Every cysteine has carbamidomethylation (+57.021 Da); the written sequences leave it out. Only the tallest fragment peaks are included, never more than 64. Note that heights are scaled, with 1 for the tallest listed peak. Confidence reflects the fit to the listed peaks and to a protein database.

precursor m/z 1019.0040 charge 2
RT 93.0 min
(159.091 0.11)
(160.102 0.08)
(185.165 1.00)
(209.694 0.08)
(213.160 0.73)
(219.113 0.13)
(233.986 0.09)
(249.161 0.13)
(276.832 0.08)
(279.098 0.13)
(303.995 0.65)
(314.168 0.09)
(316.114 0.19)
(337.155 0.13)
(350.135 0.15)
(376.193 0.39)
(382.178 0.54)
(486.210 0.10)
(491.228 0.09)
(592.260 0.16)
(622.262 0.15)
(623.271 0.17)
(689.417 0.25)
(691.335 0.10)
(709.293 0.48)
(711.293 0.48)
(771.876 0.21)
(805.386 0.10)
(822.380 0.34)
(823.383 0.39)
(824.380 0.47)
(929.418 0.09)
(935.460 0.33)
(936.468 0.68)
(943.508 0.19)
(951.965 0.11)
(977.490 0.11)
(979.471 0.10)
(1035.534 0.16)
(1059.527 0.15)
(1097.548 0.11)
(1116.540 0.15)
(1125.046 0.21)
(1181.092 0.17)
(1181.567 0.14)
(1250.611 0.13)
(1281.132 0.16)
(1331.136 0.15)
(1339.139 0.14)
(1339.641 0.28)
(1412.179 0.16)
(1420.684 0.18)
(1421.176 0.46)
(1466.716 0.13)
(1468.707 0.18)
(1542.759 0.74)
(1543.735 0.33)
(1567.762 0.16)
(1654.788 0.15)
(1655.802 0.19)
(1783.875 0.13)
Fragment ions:
mz,ion
219.113,b2
382.178,b3
771.876,y15++
943.508,y9
1542.759,y15
1655.802,y16
Call: AFYIPADMANPSDADLVVK (confidence 60%); alternatively other (confidence 40%)
Measured neutral mass: 2035.993 Da

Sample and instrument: The analysed material came from Danio rerio. Sample details: material: photoreceptor outer segments (retina); genotype: bbs1 knockout; time: adult, 5 months; extract: sucrose gradient enriched outer segments. The proteins underwent trypsin digestion. MS/MS on Q Exactive HF, fragmentation by HCD.